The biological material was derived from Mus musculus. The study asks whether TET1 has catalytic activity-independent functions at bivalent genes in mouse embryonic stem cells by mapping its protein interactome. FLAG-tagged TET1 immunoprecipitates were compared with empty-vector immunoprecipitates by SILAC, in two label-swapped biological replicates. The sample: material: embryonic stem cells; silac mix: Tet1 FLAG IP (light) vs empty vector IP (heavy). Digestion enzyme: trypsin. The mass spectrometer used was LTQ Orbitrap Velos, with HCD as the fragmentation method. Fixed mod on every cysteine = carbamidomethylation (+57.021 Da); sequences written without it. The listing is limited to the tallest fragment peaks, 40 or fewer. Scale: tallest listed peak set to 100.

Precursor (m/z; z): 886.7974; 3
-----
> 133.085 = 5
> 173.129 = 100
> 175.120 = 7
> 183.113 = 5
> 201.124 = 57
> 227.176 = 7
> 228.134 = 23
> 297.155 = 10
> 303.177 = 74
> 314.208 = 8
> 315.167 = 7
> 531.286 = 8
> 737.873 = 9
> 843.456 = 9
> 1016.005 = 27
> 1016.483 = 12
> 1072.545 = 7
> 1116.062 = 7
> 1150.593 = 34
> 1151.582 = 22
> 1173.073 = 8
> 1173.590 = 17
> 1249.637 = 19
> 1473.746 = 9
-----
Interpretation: SILNSITEDVLSHVGTFQSVLDQR (0.99)
PTMs: none | Theoretical neutral mass: 2657.3661 Da | Precursor mass error: +1.6 ppm | Explained intensity: 87% | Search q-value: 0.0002 | Protein: Origin recognition complex subunit 2 (Orc2, Q60862) | Residues: 349-372 | Protein's organism: Mus musculus | Neutral mass: 2657.370 Da
Marked peaks:
173.129,a2
175.120,y1
183.113,b2-H2O
201.124,b2
227.176,internal IL
228.134,internal LN
297.155,internal LNS-H2O
303.177,y2
314.208,b3
315.167,internal LNS
531.286,y4
843.456,y15(2+)
1016.005,y18(2+)
1072.545,b10
1116.062,y20(2+)
1150.593,y10
1173.073,y21(2+)
1249.637,y11
1473.746,y13